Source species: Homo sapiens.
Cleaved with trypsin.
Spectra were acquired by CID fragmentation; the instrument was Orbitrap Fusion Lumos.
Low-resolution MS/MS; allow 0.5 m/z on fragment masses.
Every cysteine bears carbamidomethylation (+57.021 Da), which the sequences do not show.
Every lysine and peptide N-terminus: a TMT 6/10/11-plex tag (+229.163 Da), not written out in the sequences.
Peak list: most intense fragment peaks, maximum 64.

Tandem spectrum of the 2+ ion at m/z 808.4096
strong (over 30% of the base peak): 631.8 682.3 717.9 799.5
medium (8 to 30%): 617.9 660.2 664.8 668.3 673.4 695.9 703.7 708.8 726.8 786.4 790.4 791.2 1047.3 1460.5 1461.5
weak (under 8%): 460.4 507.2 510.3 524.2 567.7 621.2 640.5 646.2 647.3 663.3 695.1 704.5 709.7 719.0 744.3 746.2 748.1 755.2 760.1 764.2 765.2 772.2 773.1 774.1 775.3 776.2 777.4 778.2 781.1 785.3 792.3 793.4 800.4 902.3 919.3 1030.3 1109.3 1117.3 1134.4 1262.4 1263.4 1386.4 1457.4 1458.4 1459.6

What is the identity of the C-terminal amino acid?
Y, tyrosine.

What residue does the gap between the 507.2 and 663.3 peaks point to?
The observed gap, 156.1, agrees with the residue mass of arginine (R), 156.1.

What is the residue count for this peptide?
12 residues long.

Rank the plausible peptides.
GGYRQQQSQTAY (99%)

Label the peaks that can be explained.
1109.3 y9; 507.2 b3; 663.3 b4; 919.3 b6; 1047.3 b7; 1134.4 b8; 1262.4 b9; 631.8 b9(2+); 682.3 b10(2+); 717.9 b11(2+); 646.2 b4-NH3; 773.1 b5-H2O; 774.1 b5-NH3; 902.3 b6-NH3; 1030.3 b7-NH3; 1117.3 b8-NH3; 673.4 b10-H2O(2+); 708.8 b11-H2O(2+); 799.5 p-H2O(2+); 1263.4 b9 13C

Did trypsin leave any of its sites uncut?
Yes: after R4 (1 in all).

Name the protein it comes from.
Eukaryotic translation initiation factor 3 subunit C-like protein (EIF3CL, B5ME19), residues 903 to 914 (other genes whose proteins hold it: 1).

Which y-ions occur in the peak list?
y9.